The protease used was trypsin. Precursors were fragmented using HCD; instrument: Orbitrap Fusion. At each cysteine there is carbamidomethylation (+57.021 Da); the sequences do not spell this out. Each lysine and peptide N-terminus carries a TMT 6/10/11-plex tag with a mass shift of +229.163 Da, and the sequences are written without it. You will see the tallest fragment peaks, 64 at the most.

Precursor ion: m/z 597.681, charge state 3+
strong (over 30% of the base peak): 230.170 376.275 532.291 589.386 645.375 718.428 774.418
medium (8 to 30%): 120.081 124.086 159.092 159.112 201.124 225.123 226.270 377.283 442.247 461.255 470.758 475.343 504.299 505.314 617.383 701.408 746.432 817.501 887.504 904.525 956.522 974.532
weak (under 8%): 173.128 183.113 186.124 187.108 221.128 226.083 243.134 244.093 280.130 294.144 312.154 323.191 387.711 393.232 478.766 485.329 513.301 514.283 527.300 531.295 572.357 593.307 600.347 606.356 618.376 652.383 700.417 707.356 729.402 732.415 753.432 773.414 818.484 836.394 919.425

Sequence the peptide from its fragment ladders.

The precursor's neutral mass is 1790.021 Da, given m/z 597.681 and charge 3+.

We read the y series from the C-terminus, starting from water plus a proton (19.018):
y1 376.275: +357.257 = K(+229.16)
y2 475.343: +99.068 = V
y3 589.386: +114.043 = N
y4 718.428: +129.042 = E
y5 817.501: +99.073 = V
y6 904.525: +87.024 = S
Remainder from the last y ion to MH+: 886.50 = a gap of unknown composition

b-ion series, N-terminus onward, starting at 1.007 (a proton):
b? 461.255: +460.248 = a mass that would fit A + C(+57.02), after taking off the terminal +229.16
b? 532.291: +71.036 = A
b? 645.375: +113.084 = L/I
b? 774.418: +129.043 = E
b? 887.504: +113.086 = L/I
b? 974.532: +87.028 = S

So far the sequence reads [460.248 Da]ALELSVENVK, with masses in place of the unread parts. Each L may be isoleucine.

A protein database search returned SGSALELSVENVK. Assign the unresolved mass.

460.248: (+229.16)-SGS, 460.248 by calculation
Whole peptide: calculated 1790.019 Da, measured 1790.021.

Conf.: 99%
Peak labels:
  159.112 int SV-CO
  173.128 int LS-CO
  183.113 int LS-H2O
  187.108 int SV
  201.124 int LS
  225.123 int LE-H2O
  226.083 int EN-H2O
  230.170 whole tag
  243.134 int LE
  244.093 int EN
  376.275 y_1
  461.255 b_3
  475.343 y_2
  504.299 a_4
  514.283 b_4-H2O
  532.291 b_4
  572.357 y_3-NH3
  589.386 y_3
  617.383 a_5
  645.375 b_5
  700.417 y_4-H2O
  701.408 y_4-NH3
  718.428 y_4
  729.402 y_12-NH3²⁺
  774.418 b_6
  817.501 y_5
  887.504 b_7
  904.525 y_6
  956.522 b_8-H2O
  974.532 b_8